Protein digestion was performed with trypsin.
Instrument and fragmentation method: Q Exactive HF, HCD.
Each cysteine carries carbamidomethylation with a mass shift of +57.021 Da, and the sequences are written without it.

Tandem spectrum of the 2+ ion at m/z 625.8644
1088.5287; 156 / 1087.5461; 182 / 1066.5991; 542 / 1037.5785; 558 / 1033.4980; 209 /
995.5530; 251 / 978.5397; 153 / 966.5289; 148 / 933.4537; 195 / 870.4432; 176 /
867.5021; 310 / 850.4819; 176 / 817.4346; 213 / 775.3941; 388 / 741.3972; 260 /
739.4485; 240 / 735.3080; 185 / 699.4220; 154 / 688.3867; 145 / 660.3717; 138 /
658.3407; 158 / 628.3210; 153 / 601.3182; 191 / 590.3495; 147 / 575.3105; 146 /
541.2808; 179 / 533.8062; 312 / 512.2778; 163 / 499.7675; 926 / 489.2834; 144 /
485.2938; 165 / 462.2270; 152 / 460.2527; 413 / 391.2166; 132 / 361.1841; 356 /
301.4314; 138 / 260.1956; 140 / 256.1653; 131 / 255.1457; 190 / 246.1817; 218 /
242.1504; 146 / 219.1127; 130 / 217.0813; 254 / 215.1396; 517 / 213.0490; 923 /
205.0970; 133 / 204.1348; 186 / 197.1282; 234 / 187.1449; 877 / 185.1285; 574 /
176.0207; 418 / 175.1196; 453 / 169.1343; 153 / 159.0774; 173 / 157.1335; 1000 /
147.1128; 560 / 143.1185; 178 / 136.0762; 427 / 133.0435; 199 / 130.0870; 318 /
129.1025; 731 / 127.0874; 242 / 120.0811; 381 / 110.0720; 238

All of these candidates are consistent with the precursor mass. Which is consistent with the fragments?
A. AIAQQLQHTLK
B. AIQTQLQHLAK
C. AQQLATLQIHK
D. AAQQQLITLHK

A (AIAQQLQHTLK).

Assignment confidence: 99%
Ions assigned: y1 at 147.1128; y2 at 260.1956; y6 at 739.4485; y7 at 867.5021; y8 at 995.5530; y9 at 1066.5991; y9++ at 533.8062; y10++ at 590.3495; b2 at 185.1285; b3 at 256.1653; b5 at 512.2778; y1-H2O at 129.1025; y1-NH3 at 130.0870; y7-NH3 at 850.4819; y8-NH3 at 978.5397; y8-H2O++ at 489.2834; a2 at 157.1335; imm(H) at 110.0720